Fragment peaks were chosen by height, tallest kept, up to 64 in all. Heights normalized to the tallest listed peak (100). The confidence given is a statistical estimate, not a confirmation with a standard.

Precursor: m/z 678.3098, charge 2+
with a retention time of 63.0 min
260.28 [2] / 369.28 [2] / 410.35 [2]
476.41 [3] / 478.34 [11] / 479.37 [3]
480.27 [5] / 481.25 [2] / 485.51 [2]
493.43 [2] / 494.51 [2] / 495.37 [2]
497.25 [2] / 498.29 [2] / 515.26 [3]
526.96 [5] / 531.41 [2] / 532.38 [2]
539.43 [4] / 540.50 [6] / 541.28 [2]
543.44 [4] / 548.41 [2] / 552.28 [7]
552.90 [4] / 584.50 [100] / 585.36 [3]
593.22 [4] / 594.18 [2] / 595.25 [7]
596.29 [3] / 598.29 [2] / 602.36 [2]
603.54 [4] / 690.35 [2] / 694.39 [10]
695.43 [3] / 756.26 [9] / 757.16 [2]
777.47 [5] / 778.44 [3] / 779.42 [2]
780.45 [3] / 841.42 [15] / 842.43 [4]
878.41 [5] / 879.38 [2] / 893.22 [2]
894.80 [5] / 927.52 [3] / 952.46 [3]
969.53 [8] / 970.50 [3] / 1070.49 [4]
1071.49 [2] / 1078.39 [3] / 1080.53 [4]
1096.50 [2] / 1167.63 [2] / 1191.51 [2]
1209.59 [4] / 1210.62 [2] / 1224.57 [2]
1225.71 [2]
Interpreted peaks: y2 +IK (260.28) | y4 +SM (478.34) | y5 +D (593.22) | y6 +T (694.39) | y7 +M(ox) (841.42) | y8 +Q (969.53) | y9 +T (1070.49) | y10(2+) +P (584.50) | b5 (515.26) | b8 +M(ox)TD (878.41) | b10 +SM (1096.50) | b11 +I (1209.59) | y8-NH3 (952.46) | b4-H2O (369.28) | b5-H2O (497.25) | b5-NH3 (498.29) | b10-H2O (1078.39) | b11-H2O (1191.51) | y4 iso1 (479.37) | y5 iso1 (594.18) | y6 iso1 (695.43) | y7 iso1 (842.43) | b8 iso1 (879.38) | y8 iso1 (970.50) | y9 iso1 (1071.49) | b11 iso1 (1210.62)
Sequence: MGPTQM(ox)TDSMIK
ID confidence: 0.90
Formula: C54H94N14O20S3
Theoretical neutral mass: 1354.5931 Da
Precursor error: +8.8 ppm
Explained intensity: 62%
Bond coverage: 9 of 11

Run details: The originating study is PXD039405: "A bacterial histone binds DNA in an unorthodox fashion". Digestion protease: trypsin. Tandem mass spectra were obtained by CID. Fragment masses are of low resolution, good to about 0.5 m/z.